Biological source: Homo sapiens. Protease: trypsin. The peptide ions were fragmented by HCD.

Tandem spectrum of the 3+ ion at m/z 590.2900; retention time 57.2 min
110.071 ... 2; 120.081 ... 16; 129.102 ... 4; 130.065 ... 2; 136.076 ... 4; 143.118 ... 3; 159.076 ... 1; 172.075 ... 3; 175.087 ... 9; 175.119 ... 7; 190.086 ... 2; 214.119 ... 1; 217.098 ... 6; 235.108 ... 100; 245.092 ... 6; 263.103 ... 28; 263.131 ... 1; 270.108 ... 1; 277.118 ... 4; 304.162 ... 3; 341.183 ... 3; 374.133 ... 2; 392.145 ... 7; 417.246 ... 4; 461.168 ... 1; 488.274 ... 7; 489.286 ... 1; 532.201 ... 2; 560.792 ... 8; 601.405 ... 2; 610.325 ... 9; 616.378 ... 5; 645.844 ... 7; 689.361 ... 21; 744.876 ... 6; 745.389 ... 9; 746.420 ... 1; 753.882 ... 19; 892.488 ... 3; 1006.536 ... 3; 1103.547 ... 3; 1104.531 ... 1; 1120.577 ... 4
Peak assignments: F immonium at 120.081 | int(SA) at 159.076 | y1 at 175.119 | int(VN) at 214.119 | a2 at 235.108 | b2-H2O at 245.092 | b2 at 263.103 | int(FE) at 277.118 | y2 at 304.162 | b3-H2O at 374.133 | b3 at 392.145 | y3 at 417.246 | b4-H2O at 461.168 | b5-H2O at 532.201 | y9++ at 560.792 | y10++ at 610.325 | y5 at 616.378 | y11++ at 645.844 | y12++ at 689.361 | y13-H2O++ at 744.876 | y13++ at 753.882 | y7 at 892.488 | y8 at 1006.536 | y9-NH3 at 1103.547 | y9 at 1120.577
Candidate sequences:
- DFESAVNNFEKALER | confident, 99%
Chemical formula: C77H117N21O27 | Mass error: +3.0 ppm | Intensity explained: 81% | Backbone bonds with an ion: 11 of 14 | Protein match: Outer dynein arm-docking complex subunit 4 (ODAD4, Q96NG3) | Protein positions: 452-466 | Protein's organism: Homo sapiens | Neutral mass: 1767.848 Da | Residues whose order the peaks leave open: D1-F2, F9-E10, K11-A12